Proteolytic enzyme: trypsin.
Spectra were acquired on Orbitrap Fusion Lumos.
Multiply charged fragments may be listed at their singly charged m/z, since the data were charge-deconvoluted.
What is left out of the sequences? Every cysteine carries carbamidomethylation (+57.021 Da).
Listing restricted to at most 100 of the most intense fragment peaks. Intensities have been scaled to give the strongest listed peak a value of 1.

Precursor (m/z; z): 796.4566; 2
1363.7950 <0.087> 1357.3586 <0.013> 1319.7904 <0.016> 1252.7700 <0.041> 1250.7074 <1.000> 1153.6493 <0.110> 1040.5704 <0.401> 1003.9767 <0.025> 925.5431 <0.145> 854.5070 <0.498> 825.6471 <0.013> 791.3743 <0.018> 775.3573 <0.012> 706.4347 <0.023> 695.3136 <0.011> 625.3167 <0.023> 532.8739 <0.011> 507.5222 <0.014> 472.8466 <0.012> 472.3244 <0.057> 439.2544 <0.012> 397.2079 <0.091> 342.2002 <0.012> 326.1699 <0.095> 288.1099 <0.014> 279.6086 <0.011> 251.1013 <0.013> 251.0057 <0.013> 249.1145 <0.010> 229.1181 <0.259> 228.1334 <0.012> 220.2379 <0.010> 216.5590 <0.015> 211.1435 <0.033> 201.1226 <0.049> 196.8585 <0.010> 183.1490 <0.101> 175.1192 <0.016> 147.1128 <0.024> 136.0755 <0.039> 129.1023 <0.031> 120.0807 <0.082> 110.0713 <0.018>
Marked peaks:
| m/z | ion |
|---|---|
| 175.1192 | y1 |
| 472.3244 | y4 |
| 854.5070 | y8 |
| 925.5431 | y9 |
| 1040.5704 | y10 |
| 1153.6493 | y11 |
| 1250.7074 | y12 |
| 1363.7950 | y13 |
| 229.1181 | b2 |
| 342.2002 | b3 |
| 439.2544 | b4 |
| 201.1226 | a2 |
| 183.1490 | int(IP-CO) |
| 211.1435 | int(IP) |
| 326.1699 | int(PID) |
| 397.2079 | int(PIDA) |
Putative peptide: VEIPIDAPGIDALLR
Confidence: 0.99
Modifications: none | Chemical formula: C72H122N18O22 | Calculated monoisotopic mass: 1590.8981 Da | Precursor error: +0.3 ppm | Share of listed intensity explained: 85% | Bond coverage: 8 of 14 | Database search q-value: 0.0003 | Observed mass: 1590.899 Da | Residues whose order the peaks leave open: V1-E2, P8-D11, A12-L14